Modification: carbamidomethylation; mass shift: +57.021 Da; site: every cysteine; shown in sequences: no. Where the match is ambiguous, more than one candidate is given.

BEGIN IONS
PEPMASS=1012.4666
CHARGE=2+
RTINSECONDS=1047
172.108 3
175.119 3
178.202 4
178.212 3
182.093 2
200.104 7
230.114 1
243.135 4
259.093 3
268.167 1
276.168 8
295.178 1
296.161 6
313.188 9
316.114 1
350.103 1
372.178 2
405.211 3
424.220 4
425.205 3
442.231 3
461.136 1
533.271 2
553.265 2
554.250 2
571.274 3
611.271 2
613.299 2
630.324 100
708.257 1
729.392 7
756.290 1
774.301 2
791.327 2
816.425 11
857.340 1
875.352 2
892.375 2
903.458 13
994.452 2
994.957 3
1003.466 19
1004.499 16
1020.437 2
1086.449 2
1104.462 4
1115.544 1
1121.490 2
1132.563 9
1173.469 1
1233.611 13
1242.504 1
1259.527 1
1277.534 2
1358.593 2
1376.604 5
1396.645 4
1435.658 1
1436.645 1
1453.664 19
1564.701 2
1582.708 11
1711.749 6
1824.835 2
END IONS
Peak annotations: 175.12 -> y1 +R, 276.17 -> y2 +T, 405.21 -> y3 +E, 533.27 -> y4 +Q, 630.32 -> y5 +P, 729.39 -> y6 +V, 816.43 -> y7 +S, 903.46 -> y8 +S, 1004.50 -> y9 +T, 1132.56 -> y10 +Q, 1233.61 -> y11 +T, 1396.65 -> y12 +M(diox), 1453.66 -> y13 +G, 1582.71 -> y14 +E, 1711.75 -> y15 +E, 1824.84 -> y16 +L, 200.10 -> b2 +QA, 313.19 -> b3 +L, 442.23 -> b4 +E, 571.27 -> b5 +E, 791.33 -> b7 +GM(diox), 892.38 -> b8 +T, 1020.44 -> b9 +Q, 1121.49 -> b10 +T, 613.30 -> y5-NH3, 1115.54 -> y10-NH3, 1435.66 -> y13-H2O, 1436.65 -> y13-NH3, 1564.70 -> y14-H2O, 182.09 -> b2-H2O, 295.18 -> b3-H2O, 296.16 -> b3-NH3, 424.22 -> b4-H2O, 425.21 -> b4-NH3, 553.27 -> b5-H2O, 554.25 -> b5-NH3, 611.27 -> b6-NH3, 774.30 -> b7-NH3, 875.35 -> b8-NH3, 1104.46 -> b10-NH3, 1277.53 -> b12-H2O, 1376.60 -> b13-H2O, 172.11 -> a2, 1003.47 -> p-H2O++, 230.11 -> internal TQ, 243.14 -> internal LE, 259.09 -> internal EE, 316.11 -> internal EEG, 350.10 -> internal EGM(diox), 372.18 -> internal LEE
Best match: QALEEGM(diox)TQTSSVPQETR, fairly high
PTMs: dioxidation on M7; Elemental formula: C80H134N24O35S; Monoisotopic mass: 2022.9164 Da; Precursor mass error: +1.1 ppm; Explained intensity: 93%; Backbone bonds with an ion: 16 of 17; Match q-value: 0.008; Protein match: Histone-lysine N-methyltransferase SETD5 (SETD5, Q9C0A6); Protein positions: 787-804; Neutral mass: 2022.919 Da; Residues whose order the peaks leave open: Q1-A2

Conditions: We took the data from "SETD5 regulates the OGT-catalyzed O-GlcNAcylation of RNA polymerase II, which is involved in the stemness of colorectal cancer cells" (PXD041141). Species sampled: Homo sapiens. Experimental condition: material: cells; genotype: overexpression of Flag-tagged SETD5 and OGT; treatment: Thiamet-G (OGA inhibitor); extract: anti-FLAG immunoprecipitation, SETD5 gel band in-gel tryptic digest. Digestion was done with trypsin. Setup: Orbitrap Fusion Lumos, HCD.